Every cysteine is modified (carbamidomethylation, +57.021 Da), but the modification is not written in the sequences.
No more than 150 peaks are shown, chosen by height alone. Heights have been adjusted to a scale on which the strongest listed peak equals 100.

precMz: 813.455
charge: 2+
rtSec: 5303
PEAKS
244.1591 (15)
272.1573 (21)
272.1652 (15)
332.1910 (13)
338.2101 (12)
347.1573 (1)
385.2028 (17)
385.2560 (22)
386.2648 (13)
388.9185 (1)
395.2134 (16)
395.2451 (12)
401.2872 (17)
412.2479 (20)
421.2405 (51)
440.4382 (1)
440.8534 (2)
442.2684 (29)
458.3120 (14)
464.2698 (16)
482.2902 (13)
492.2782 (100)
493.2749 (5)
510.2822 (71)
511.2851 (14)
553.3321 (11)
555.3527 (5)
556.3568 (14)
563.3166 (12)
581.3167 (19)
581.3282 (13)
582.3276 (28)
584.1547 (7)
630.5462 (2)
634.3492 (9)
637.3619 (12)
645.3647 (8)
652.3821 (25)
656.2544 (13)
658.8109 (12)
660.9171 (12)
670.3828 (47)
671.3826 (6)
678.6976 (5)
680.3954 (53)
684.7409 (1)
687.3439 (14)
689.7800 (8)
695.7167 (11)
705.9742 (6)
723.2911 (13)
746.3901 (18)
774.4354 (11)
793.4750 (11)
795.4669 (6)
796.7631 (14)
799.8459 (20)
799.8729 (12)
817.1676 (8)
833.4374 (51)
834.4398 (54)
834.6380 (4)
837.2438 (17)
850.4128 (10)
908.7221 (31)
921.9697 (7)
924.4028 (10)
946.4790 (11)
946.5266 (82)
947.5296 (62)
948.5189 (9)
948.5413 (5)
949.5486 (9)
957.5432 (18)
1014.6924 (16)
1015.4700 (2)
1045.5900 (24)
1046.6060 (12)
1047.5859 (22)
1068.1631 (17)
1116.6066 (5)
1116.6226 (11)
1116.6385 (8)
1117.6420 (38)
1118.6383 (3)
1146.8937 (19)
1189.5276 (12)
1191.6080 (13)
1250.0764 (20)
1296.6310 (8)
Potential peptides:
1. [-17.0265]-QILTAAVLYDIGLPR (confidence 99%)
Modifications: cyclisation to pyroglutamate on the N-terminus
Bonds covered: 10 of 14
Measured neutral mass: 1624.895 Da
Stretches of unproven order: Q1-L3, T4-A5, P14-R15
Explained peaks:
| m/z | ion |
|---|---|
| 492.2782 | b5-H2O |
| 946.5266 | y8 |
| 510.2822 | b5 |
| 947.5296 | y8 13C |
| 834.4398 | y7 13C |
| 680.3954 | b7 |
| 421.2405 | b4-H2O |
| 833.4374 | y7 |
| 670.3828 | y6 |
| 442.2684 | y4 |
| 652.3821 | y6-H2O |
| 1045.5900 | y9 |
| 385.2560 | y3 |
| 272.1652 | y2 |
| 511.2851 | b5 13C |
| 581.3282 | b6 |
| 482.2902 | a5 |
| 563.3166 | b6-H2O |
| 338.2101 | b3 |
| 793.4750 | b8 |
| 553.3321 | a6 |
| 1116.6385 | y10 |
| 671.3826 | y6 13C |
| 493.2749 | b5-NH3 |
| 555.3527 | y5 |
| 948.5413 | y8 13C2 |

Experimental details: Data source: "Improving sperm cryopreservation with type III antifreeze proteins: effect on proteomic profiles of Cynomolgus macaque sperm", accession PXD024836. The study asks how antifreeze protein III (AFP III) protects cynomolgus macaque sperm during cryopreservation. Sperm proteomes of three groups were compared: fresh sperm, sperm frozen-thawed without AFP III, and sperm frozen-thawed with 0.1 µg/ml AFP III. Cleaved with trypsin. Spectra were acquired on timsTOF Pro.